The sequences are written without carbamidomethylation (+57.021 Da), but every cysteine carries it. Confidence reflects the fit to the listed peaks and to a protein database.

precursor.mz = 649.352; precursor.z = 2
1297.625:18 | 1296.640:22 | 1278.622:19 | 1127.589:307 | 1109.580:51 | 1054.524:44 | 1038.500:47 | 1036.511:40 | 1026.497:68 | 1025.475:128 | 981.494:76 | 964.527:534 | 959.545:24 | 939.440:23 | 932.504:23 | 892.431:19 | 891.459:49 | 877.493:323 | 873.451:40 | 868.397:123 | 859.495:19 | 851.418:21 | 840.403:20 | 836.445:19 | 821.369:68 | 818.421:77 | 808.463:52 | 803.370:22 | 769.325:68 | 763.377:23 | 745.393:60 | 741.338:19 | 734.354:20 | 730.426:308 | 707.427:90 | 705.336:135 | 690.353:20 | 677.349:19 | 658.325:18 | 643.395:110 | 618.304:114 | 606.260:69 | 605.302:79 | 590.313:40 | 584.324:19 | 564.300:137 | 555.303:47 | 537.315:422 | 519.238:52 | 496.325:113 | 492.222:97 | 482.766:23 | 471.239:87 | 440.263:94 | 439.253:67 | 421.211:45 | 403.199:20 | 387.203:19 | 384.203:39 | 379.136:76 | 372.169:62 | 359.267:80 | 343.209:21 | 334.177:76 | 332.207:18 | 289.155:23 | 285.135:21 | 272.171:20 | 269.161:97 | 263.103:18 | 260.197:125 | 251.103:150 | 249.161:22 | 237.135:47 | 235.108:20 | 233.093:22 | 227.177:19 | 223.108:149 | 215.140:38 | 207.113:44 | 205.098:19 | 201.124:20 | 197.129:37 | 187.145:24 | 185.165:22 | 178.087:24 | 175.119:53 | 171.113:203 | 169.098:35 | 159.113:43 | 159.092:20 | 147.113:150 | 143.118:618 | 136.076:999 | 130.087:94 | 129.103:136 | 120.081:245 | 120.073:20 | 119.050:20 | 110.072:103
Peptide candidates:
#1 GIYSFSFHVIK, 99%
Modified residues: none
Chemical formula: C64H92N14O15
Protein: Cerebellin-4 (CBLN4, Q9NTU7)
Residues: 118-128
Species: Homo sapiens
Order not fixed by the main ion series: G1-I2
Peak assignments: 110.072 [H immonium], 120.081 [F immonium], 129.103 [y1-H2O+], 130.087 [y1-NH3+], 136.076 [Y immonium], 143.118 [a2+], 147.113 [y1+], 171.113 [b2+], 207.113 [internal SF-CO], 223.108 [internal YS-CO], 233.093 [internal YS-H2O], 235.108 [internal SF], 237.135 [internal HV], 251.103 [internal YS], 260.197 [y2+], 285.135 [internal FH], 334.177 [b3+], 359.267 [y3+], 372.169 [internal SFH], 384.203 [internal FHV], 403.199 [b4-H2O+], 421.211 [b4+], 439.253 [y7++], 471.239 [internal SFHV], 482.766 [y8++], 496.325 [y4+], 519.238 [internal FSFH], 564.300 [y9++], 643.395 [y5+], 730.426 [y6+], 877.493 [y7+], 939.440 [b8+], 964.527 [y8+], 1038.500 [b9+], 1109.580 [y9-H2O+], 1127.589 [y9+]

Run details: The specimen is from Homo sapiens. Digested with trypsin. Frag. method: HCD.